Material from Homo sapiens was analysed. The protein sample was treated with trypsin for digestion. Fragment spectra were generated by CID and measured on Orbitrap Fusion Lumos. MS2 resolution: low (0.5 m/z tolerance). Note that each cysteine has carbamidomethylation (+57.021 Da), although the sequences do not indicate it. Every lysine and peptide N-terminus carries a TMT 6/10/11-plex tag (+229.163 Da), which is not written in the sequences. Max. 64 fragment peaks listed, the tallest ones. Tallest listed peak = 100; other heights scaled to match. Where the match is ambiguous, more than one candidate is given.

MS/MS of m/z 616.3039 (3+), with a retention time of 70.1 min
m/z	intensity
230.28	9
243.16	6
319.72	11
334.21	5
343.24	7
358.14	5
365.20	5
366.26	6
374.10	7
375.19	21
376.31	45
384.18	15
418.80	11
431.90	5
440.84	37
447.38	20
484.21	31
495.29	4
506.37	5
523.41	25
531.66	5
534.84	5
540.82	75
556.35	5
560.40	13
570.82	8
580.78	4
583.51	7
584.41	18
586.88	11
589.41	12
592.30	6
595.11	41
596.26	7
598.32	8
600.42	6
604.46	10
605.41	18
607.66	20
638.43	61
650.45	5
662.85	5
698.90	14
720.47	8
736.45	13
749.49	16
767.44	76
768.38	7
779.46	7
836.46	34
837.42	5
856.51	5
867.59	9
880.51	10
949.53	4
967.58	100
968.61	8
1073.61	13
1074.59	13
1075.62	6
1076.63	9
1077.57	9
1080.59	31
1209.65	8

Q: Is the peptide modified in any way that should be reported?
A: Yes. Modification list: oxidation on M11.

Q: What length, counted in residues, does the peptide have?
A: Residue count: 12.

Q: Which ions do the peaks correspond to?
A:
376.31 y1 +K
523.41 y2 +M[Oxidation]
638.43 y3 +D
319.72 y3++
767.44 y4 +E
384.18 y4++
880.51 y5 +I
440.84 y5++
534.84 y7++ +GM
650.45 b4
779.46 b5 +E
836.46 b6 +G
418.80 b6++
967.58 b7 +M
484.21 b7++
1080.59 b8 +I
540.82 b8++
1209.65 b9 +E
605.41 b9++
662.85 b10++ +D
736.45 b11++ +M[Oxidation]
749.49 y4-H2O
949.53 b7-H2O
768.38 y4 M+1
837.42 b6 M+1
968.61 b7 M+1

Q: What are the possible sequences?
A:
- YAGEEGMIEDM[Oxidation]K: 99%

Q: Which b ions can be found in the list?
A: b4, b5, b6, b7, b8, b9, b10 and b11.

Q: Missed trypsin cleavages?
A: None were missed.

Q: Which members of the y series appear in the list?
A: y1, y2, y3, y4, y5 and y7.

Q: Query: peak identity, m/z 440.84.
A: The ion y5++ gives the peak at m/z 440.84; it corresponds to the last 5 residues (IEDMK), charge 2+.